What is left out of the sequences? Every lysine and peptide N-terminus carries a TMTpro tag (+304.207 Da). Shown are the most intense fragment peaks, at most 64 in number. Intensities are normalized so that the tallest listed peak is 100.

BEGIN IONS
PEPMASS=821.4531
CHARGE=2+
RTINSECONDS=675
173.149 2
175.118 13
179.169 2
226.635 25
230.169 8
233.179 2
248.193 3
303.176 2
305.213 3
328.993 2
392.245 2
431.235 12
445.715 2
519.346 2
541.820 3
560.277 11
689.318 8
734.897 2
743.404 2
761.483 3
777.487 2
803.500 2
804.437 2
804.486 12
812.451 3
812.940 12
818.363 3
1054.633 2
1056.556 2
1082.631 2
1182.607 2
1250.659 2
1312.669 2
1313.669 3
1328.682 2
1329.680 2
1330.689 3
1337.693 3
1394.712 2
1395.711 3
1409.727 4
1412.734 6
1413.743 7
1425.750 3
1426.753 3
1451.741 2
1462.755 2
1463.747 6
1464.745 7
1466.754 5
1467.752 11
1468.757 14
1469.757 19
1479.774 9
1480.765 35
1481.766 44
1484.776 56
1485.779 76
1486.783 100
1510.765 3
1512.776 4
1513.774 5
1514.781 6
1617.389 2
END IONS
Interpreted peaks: 175.118 = y1 | 303.176 = y2 | 305.213 = cleaved tag | 392.245 = b1 | 431.235 = y3 | 541.820 = b4++ | 560.277 = y4 | 689.318 = y5 | 812.451 = p-H2O++ | 812.940 = p-NH3++ | 818.363 = y6 | 1054.633 = a4 | 1082.631 = b4 | 1250.659 = y7
Proposed peptides:
  SKEEEQQR | 0.90
Modified residues: only the fixed ones
Elemental formula: C56[13C]14H118N16[15N]4O24
Theoretical neutral mass: 1640.8979 Da
Observed mass: 1640.892 Da
Residues whose order the peaks leave open: none

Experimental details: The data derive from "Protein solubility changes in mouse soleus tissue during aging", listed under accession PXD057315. Material from Mus musculus was analysed. The study examines how protein solubility changes in mouse soleus muscle during aging, profiling soluble and insoluble (insolubilome) protein fractions. Samples were multiplexed with 18-plex TMT, so each run holds a mix of conditions; the runs are basic pH reverse phase fractions of one TMT mix. Sample conditions: run type: fraction series; material: soleus muscle; fraction: 54. Cleaved with trypsin. Fragmentation was carried out by HCD, with Orbitrap Exploris 480 as the instrument.